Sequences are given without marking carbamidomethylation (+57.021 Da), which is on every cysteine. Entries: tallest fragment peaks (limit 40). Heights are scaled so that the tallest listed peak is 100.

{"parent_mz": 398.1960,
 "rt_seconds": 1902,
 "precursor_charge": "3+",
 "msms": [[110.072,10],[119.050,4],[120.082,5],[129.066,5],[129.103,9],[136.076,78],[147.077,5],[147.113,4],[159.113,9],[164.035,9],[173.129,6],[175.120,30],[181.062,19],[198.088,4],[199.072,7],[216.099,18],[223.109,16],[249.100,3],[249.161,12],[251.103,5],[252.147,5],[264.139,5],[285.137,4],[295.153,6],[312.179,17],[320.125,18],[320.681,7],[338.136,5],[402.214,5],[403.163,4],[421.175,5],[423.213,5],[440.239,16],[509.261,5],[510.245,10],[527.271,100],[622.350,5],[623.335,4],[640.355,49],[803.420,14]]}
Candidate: SQSSYLSQHR
How sure: high
Next best: nothing close
Monoisotopic mass: 1191.5632 Da; Share of listed intensity explained: 80%; Backbone bonds with an ion: 7 of 9; From protein: Zinc finger protein 232 (ZNF232, Q9UNY5); Protein positions: 397-406; Measured neutral mass: 1191.566 Da; Residues whose order the peaks leave open: S1-Q2
Labelled peaks: immonium H at 110.07, immonium Y at 136.08, y1 at 175.12, b2-H2O at 198.09, b2-NH3 at 199.07, b2 at 216.10, internal SY-CO at 223.11, internal SY at 251.10, y4²⁺ at 264.14, y2-NH3 at 295.15, y2 at 312.18, internal SSY-H2O at 320.13, y5²⁺ at 320.68, internal SSY at 338.14, y6²⁺ at 402.21, y3-NH3 at 423.21, y3 at 440.24, y4-H2O at 509.26, y4-NH3 at 510.25, y4 at 527.27, y5-H2O at 622.35, y5-NH3 at 623.34, y5 at 640.36, y6 at 803.42

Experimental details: Sample origin: Homo sapiens. The method of fragmentation was HCD.